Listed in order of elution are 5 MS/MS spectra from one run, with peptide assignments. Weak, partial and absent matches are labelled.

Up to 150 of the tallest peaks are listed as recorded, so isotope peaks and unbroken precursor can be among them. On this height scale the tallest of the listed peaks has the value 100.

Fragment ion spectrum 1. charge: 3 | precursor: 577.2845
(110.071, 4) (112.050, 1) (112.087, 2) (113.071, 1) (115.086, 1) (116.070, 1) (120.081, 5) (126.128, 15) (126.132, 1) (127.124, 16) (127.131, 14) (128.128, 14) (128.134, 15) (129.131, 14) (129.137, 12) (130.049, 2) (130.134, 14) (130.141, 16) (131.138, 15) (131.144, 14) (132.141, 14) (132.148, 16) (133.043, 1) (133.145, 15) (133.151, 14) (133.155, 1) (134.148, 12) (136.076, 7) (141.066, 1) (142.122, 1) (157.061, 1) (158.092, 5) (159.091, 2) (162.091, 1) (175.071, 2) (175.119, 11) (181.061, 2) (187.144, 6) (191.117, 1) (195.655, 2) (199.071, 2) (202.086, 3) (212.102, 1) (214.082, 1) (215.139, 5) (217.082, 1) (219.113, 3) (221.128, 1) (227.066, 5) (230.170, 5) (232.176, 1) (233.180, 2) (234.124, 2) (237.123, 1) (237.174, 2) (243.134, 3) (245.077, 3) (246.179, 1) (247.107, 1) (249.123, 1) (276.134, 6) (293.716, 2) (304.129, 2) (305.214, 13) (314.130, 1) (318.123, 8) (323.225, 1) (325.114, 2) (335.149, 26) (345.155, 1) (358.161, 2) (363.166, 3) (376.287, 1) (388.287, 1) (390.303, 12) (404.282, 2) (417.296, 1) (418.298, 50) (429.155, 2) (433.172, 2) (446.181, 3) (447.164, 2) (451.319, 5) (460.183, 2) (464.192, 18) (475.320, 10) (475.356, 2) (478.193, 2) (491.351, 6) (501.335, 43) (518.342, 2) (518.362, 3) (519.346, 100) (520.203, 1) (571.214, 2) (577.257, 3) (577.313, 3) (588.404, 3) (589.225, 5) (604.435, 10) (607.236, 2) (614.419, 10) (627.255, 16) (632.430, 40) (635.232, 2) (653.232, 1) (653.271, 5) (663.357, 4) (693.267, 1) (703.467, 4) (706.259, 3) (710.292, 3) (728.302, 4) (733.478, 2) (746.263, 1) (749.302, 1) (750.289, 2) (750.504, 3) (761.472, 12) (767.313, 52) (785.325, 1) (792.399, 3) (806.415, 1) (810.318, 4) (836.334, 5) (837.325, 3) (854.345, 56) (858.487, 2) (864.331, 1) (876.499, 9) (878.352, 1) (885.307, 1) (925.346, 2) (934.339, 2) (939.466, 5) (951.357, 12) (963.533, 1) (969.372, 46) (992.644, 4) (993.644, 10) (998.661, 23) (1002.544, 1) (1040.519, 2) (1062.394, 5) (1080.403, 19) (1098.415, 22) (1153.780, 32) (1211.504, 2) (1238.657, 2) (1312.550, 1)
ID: [TMTpro]-LTLEDSGT[Dehydrated]YEC[Carbamidomethyl]R (prob. 70%); else none of these (prob. 30%)
Annotation: 175.119 (y1) | 335.149 (y2) | 464.192 (y3) | 627.255 (y4) | 314.130 (y4 2+) | 710.292 (y5) | 767.313 (y6) | 854.345 (y7) | 969.372 (y8) | 1098.415 (y9) | 1211.504 (y10) | 1312.550 (y11) | 418.298 (b1) | 519.346 (b2) | 632.430 (b3) | 761.472 (b4) | 876.499 (b5) | 963.533 (b6) | 158.092 (y1-NH3) | 318.123 (y2-NH3) | 446.181 (y3-H2O) | 447.164 (y3-NH3) | 693.267 (y5-NH3) | 749.302 (y6-H2O) | 750.289 (y6-NH3) | 836.334 (y7-H2O) | 837.325 (y7-NH3) | 951.357 (y8-H2O) | 1080.403 (y9-H2O) | 501.335 (b2-H2O) | 614.419 (b3-H2O) | 858.487 (b5-H2O) | 1002.544 (b7-H2O) | 390.303 (a1) | 491.351 (a2) | 604.435 (a3) | 733.478 (a4) | 113.071 (int(GT[Dehydrated]-CO)) | 141.066 (int(GT[Dehydrated])) | 187.144 (int(TL-CO)) | 215.139 (int(TL)) | 217.082 (int(ED-CO)) | 219.113 (int(T[Dehydrated]Y-CO)) | 227.066 (int(ED-H2O)) | 243.134 (int(LE)) | 245.077 (int(ED)) | 247.107 (int(T[Dehydrated]Y)) | 304.129 (int(GT[Dehydrated]Y)) | 358.161 (int(LED)) | 433.172 (int(GT[Dehydrated]YE)) | 112.087 (imm. R-NH3) | 133.043 (imm. C(cam)) | 136.076 (imm. Y) | 305.214 (whole tag) | 126.128 (tag reporter) | 126.132 (tag reporter) | 127.124 (tag reporter) | 127.131 (tag reporter) | 128.128 (tag reporter) | 128.134 (tag reporter) | 129.131 (tag reporter) | 129.137 (tag reporter) | 130.134 (tag reporter) | 130.141 (tag reporter) | 131.138 (tag reporter) | 131.144 (tag reporter) | 132.141 (tag reporter) | 132.148 (tag reporter) | 133.145 (tag reporter) | 133.151 (tag reporter) | 133.155 (tag reporter) | 134.148 (tag reporter)

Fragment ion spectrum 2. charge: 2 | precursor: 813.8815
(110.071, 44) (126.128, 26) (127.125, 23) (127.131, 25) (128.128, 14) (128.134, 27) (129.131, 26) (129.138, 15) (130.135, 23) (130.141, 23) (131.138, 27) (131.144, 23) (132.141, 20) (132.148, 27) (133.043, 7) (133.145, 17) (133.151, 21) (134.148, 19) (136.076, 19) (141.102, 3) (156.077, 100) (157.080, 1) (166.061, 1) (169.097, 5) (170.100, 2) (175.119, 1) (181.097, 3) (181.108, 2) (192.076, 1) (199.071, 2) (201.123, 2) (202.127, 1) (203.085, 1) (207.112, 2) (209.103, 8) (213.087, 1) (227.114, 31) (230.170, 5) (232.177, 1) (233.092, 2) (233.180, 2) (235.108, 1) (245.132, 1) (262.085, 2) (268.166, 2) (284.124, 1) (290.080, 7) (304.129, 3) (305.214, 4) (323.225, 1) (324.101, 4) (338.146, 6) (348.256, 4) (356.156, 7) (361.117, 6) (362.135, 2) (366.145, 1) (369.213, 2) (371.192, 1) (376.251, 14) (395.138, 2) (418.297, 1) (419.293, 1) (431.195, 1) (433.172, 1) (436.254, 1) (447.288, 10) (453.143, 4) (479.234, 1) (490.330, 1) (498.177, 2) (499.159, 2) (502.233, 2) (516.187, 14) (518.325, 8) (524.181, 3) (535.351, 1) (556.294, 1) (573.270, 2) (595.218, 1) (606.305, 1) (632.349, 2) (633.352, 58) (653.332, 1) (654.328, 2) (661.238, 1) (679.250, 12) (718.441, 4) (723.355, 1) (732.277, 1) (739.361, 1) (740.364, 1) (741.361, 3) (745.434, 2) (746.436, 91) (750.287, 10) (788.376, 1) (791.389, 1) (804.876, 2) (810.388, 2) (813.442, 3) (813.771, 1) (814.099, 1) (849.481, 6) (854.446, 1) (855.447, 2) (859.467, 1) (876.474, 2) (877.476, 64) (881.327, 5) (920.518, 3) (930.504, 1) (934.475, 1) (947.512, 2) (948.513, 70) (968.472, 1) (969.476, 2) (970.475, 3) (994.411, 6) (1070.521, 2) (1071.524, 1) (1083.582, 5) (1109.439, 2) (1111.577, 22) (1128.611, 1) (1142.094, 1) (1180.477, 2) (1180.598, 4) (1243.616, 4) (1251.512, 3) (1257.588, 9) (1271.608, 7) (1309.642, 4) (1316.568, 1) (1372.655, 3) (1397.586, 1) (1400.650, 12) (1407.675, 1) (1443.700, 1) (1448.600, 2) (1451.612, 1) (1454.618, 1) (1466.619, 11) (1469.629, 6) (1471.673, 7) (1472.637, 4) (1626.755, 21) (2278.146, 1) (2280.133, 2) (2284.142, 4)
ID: [TMTpro]-AAADLMAYC[Carbamidomethyl]EAH (prob. 99%)
Annotation: 156.077 (y1) | 227.114 (y2) | 356.156 (y3) | 516.187 (y4) | 679.250 (y5) | 750.287 (y6) | 881.327 (y7) | 994.411 (y8) | 1109.439 (y9) | 1180.477 (y10) | 1251.512 (y11) | 376.251 (b1) | 447.288 (b2) | 518.325 (b3) | 633.352 (b4) | 746.436 (b5) | 877.476 (b6) | 948.513 (b7) | 1111.577 (b8) | 1271.608 (b9) | 1400.650 (b10) | 209.103 (y2-H2O) | 338.146 (y3-H2O) | 498.177 (y4-H2O) | 661.238 (y5-H2O) | 732.277 (y6-H2O) | 859.467 (b6-H2O) | 930.504 (b7-H2O) | 348.256 (a1) | 419.293 (a2) | 490.330 (a3) | 718.441 (a5) | 849.481 (a6) | 920.518 (a7) | 1083.582 (a8) | 1243.616 (a9) | 1372.655 (a10) | 804.876 (precursor-H2O 2+) | 1626.755 (precursor) | 203.085 (int(MA)) | 207.112 (int(AY-CO)) | 235.108 (int(AY)) | 245.132 (int(LM)) | 262.085 (int(C[Carbamidomethyl]E-CO)) | 290.080 (int(C[Carbamidomethyl]E)) | 324.101 (int(YC[Carbamidomethyl])) | 361.117 (int(C[Carbamidomethyl]EA)) | 371.192 (int(AADL)) | 395.138 (int(AYC[Carbamidomethyl])) | 431.195 (int(ADLM)) | 453.143 (int(YC[Carbamidomethyl]E)) | 479.234 (int(LMAY)) | 524.181 (int(AYC[Carbamidomethyl]E)) | 110.071 (imm. H) | 133.043 (imm. C(cam)) | 136.076 (imm. Y) | 305.214 (whole tag) | 126.128 (tag reporter) | 127.125 (tag reporter) | 127.131 (tag reporter) | 128.128 (tag reporter) | 128.134 (tag reporter) | 129.131 (tag reporter) | 129.138 (tag reporter) | 130.135 (tag reporter) | 130.141 (tag reporter) | 131.138 (tag reporter) | 131.144 (tag reporter) | 132.141 (tag reporter) | 132.148 (tag reporter) | 133.145 (tag reporter) | 133.151 (tag reporter) | 134.148 (tag reporter) | 157.080 (y1 isotope)

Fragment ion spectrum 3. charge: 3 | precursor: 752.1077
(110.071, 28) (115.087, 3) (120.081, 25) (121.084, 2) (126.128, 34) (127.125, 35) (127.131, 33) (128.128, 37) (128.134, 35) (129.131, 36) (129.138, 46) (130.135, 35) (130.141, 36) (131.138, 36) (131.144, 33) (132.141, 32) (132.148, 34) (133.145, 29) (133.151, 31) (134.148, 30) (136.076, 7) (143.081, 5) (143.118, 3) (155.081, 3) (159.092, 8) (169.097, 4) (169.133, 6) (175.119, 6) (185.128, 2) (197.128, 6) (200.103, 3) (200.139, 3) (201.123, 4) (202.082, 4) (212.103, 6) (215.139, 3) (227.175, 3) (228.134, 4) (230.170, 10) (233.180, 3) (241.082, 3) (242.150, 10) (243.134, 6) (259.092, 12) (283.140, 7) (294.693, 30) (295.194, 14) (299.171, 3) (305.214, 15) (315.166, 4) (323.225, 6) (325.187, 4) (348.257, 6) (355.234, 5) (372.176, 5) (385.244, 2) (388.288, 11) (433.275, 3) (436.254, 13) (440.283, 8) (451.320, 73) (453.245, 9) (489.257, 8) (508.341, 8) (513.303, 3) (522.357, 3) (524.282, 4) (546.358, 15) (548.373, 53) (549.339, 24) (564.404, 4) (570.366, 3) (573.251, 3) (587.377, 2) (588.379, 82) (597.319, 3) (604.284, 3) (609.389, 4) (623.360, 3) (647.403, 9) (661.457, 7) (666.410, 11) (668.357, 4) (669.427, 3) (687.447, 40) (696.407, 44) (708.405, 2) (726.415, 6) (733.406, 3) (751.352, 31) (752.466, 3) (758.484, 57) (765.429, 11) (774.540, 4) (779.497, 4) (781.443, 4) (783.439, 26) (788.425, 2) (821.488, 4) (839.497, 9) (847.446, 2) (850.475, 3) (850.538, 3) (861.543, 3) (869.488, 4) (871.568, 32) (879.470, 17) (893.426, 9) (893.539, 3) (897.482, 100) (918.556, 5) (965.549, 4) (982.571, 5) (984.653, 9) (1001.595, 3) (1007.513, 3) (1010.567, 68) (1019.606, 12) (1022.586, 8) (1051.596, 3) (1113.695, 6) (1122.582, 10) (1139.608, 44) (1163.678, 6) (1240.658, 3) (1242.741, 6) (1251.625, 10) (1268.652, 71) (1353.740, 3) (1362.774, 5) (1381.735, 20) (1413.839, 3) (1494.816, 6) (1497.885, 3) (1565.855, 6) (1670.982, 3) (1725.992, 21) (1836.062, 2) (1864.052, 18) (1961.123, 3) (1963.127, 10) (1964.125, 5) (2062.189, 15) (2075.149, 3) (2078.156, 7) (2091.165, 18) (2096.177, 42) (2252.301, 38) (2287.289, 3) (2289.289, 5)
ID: [TMTpro]-MLFSNIEEILAVHK[TMTpro] selected as M+2 (prob. 99%)
Annotation: 451.320 (y1) | 588.379 (y2) | 294.693 (y2 2+) | 687.447 (y3) | 758.484 (y4) | 871.568 (y5) | 984.653 (y6) | 1113.695 (y7) | 1242.741 (y8) | 436.254 (b1) | 549.339 (b2) | 696.407 (b3) | 783.439 (b4) | 897.482 (b5) | 1010.567 (b6) | 1139.608 (b7) | 1268.652 (b8) | 1381.735 (b9) | 1494.816 (b10) | 1565.855 (b11) | 570.366 (y2-H2O) | 765.429 (b4-H2O) | 879.470 (b5-H2O) | 1122.582 (b7-NH3) | 1251.625 (b8-NH3) | 869.488 (a5) | 982.571 (a6) | 1240.658 (a8) | 1353.740 (a9) | 2252.301 (precursor) | 185.128 (int(LA)) | 200.139 (int(NI-CO)) | 202.082 (int(SN)) | 215.139 (int(IE-CO)) | 227.175 (int(IL)) | 228.134 (int(NI)) | 241.082 (int(EE-H2O)) | 243.134 (int(IE)) | 259.092 (int(EE)) | 315.166 (int(SNI)) | 372.176 (int(IEE)) | 110.071 (imm. H) | 120.081 (imm. F) | 305.214 (whole tag) | 126.128 (tag reporter) | 127.125 (tag reporter) | 127.131 (tag reporter) | 128.128 (tag reporter) | 128.134 (tag reporter) | 129.131 (tag reporter) | 129.138 (tag reporter) | 130.135 (tag reporter) | 130.141 (tag reporter) | 131.138 (tag reporter) | 131.144 (tag reporter) | 132.141 (tag reporter) | 132.148 (tag reporter) | 133.145 (tag reporter) | 133.151 (tag reporter) | 134.148 (tag reporter) | 121.084 (imm. F isotope) | 295.194 (y2 2+ isotope)

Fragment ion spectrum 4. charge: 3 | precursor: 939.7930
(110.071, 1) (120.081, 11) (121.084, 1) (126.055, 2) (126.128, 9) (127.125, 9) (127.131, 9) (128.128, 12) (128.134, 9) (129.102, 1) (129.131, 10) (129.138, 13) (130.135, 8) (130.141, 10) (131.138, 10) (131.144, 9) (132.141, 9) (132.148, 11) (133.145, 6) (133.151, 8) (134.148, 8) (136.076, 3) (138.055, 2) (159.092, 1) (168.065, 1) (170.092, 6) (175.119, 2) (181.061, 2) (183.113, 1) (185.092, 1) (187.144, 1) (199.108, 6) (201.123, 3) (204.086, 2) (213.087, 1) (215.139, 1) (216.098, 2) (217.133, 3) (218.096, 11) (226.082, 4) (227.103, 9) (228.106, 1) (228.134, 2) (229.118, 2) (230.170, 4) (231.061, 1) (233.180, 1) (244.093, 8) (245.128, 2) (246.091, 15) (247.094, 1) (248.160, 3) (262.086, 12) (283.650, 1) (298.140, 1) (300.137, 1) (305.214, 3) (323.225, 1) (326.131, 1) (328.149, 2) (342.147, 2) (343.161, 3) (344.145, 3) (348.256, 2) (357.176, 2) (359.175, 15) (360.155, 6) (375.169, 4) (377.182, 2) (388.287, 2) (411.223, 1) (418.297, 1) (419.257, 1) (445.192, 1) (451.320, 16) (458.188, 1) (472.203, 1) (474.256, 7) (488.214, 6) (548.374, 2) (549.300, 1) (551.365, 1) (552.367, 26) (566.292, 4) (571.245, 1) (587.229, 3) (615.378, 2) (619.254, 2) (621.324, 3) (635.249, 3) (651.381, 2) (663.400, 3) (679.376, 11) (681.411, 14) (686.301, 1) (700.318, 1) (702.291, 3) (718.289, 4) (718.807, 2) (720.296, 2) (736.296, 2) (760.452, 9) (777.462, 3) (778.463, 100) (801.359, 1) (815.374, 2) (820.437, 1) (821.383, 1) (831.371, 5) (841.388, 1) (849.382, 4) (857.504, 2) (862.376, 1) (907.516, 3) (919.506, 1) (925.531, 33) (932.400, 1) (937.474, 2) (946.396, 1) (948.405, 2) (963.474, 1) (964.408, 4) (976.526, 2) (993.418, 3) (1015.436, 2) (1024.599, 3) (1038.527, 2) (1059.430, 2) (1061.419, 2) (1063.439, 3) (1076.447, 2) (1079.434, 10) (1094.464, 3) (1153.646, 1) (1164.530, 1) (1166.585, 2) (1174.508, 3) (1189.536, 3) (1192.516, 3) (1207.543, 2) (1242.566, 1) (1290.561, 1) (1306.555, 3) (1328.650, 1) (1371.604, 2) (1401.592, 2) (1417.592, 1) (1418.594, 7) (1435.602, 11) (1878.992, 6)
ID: NMIPFDQM[Oxidation]TIDDLNEVFPETK[TMTpro] (prob. 85%); else NMIP[Oxidation]FDQMTIDDLNEVFPETK[TMTpro] (prob. 10%)
These differ only in where the modification sits.
Annotation (best match): 451.320 (y1) | 552.367 (y2) | 681.411 (y3) | 778.463 (y4) | 925.531 (y5) | 1024.599 (y6) | 1153.646 (y7) | 246.091 (b2) | 359.175 (b3) | 993.418 (b8) | 1094.464 (b9) | 1207.543 (b10) | 663.400 (y3-H2O) | 760.452 (y4-H2O) | 907.516 (y5-H2O) | 342.147 (b3-NH3) | 700.318 (b6-H2O) | 1076.447 (b9-H2O) | 1189.536 (b10-H2O) | 218.096 (a2) | 187.144 (int(TI-CO)) | 199.108 (int(PE-CO)) | 201.123 (int(ID-CO)) | 215.139 (int(TI)) | 216.098 (int(DQ-CO)) | 217.133 (int(PF-CO)) | 227.103 (int(PE)) | 228.134 (int(LN)) | 229.118 (int(ID)) | 231.061 (int(DD)) | 244.093 (int(DQ)) | 245.128 (int(PF)) | 328.149 (int(PET)) | 343.161 (int(DLN)) | 344.145 (int(IDD)) | 357.176 (int(LNE)) | 360.155 (int(PFD)) | 445.192 (int(TIDD)) | 458.188 (int(DDLN)) | 472.203 (int(DLNE)) | 488.214 (int(PFDQ)) | 635.249 (int(PFDQM[Oxidation])) | 736.296 (int(PFDQM[Oxidation]T)) | 120.081 (imm. F) | 305.214 (whole tag) | 126.128 (tag reporter) | 127.125 (tag reporter) | 127.131 (tag reporter) | 128.128 (tag reporter) | 128.134 (tag reporter) | 129.131 (tag reporter) | 129.138 (tag reporter) | 130.135 (tag reporter) | 130.141 (tag reporter) | 131.138 (tag reporter) | 131.144 (tag reporter) | 132.141 (tag reporter) | 132.148 (tag reporter) | 133.145 (tag reporter) | 133.151 (tag reporter) | 134.148 (tag reporter) | 121.084 (imm. F isotope) | 228.106 (int(PE) isotope) | 247.094 (b2 isotope)

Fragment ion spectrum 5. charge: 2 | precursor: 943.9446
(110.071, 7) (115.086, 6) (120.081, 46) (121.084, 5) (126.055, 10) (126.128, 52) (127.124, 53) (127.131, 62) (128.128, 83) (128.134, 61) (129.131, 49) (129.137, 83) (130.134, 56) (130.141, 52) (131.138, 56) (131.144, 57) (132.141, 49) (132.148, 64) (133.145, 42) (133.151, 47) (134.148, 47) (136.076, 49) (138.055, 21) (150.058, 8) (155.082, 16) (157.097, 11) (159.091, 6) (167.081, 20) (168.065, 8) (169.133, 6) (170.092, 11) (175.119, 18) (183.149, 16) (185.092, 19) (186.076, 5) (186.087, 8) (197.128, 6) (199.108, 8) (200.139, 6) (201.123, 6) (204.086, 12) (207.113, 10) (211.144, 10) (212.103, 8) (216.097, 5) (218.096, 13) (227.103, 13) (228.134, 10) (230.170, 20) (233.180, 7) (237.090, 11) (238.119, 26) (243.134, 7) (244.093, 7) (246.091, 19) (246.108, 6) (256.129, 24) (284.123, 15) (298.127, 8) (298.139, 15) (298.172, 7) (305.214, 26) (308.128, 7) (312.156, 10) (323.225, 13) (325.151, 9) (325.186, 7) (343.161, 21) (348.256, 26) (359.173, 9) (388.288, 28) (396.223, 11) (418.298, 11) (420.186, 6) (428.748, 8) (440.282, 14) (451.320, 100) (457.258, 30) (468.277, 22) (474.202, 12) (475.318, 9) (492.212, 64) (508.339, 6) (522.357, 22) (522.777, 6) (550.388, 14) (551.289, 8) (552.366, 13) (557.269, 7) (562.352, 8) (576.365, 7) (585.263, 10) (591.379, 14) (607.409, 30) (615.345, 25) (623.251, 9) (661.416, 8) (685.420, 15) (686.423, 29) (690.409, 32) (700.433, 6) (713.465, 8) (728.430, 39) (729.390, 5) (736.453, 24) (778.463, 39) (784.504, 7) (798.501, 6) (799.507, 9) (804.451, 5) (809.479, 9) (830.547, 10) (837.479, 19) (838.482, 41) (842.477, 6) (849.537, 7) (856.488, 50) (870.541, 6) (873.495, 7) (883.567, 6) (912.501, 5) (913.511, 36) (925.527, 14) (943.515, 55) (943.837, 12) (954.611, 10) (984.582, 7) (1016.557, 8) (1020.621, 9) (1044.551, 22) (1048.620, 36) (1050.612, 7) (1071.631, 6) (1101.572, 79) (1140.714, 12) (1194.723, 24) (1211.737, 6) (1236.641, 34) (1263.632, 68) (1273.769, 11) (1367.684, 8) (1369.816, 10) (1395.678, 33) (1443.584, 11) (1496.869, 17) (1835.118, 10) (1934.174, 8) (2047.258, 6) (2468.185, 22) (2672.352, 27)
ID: [TMTpro]-YFLQGMGYMPSASM (prob. 99%)
Annotation: 150.058 (y1) | 237.090 (y2) | 308.128 (y3) | 492.212 (y5) | 623.251 (y6) | 468.277 (b1) | 615.345 (b2) | 728.430 (b3) | 856.488 (b4) | 913.511 (b5) | 1044.551 (b6) | 1101.572 (b7) | 1395.678 (b9) | 474.202 (y5-H2O) | 838.482 (b4-H2O) | 440.282 (a1) | 700.433 (a3) | 1016.557 (a6) | 1367.684 (a9) | 238.119 (int(PSA-H2O)) | 246.091 (int(GMG)) | 246.108 (int(SAS)) | 256.129 (int(PSA)) | 343.161 (int(PSAS)) | 120.081 (imm. F) | 136.076 (imm. Y) | 305.214 (whole tag) | 126.128 (tag reporter) | 127.124 (tag reporter) | 127.131 (tag reporter) | 128.128 (tag reporter) | 128.134 (tag reporter) | 129.131 (tag reporter) | 129.137 (tag reporter) | 130.134 (tag reporter) | 130.141 (tag reporter) | 131.138 (tag reporter) | 131.144 (tag reporter) | 132.141 (tag reporter) | 132.148 (tag reporter) | 133.145 (tag reporter) | 133.151 (tag reporter) | 134.148 (tag reporter) | 121.084 (imm. F isotope)

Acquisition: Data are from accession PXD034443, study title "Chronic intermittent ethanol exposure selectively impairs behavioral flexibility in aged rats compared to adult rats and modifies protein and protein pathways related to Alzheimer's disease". The analysed material came from Rattus norvegicus. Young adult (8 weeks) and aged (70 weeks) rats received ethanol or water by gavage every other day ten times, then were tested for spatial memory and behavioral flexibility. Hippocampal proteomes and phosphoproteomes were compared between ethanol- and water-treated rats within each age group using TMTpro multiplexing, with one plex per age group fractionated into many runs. Conditions of this sample: material: hippocampus; time: young adult (8 weeks old at start); tmt mix: ethanol gavage and water gavage rats; fraction: 18. Peptides were generated by digestion with trypsin. Source instrument: Q Exactive HF.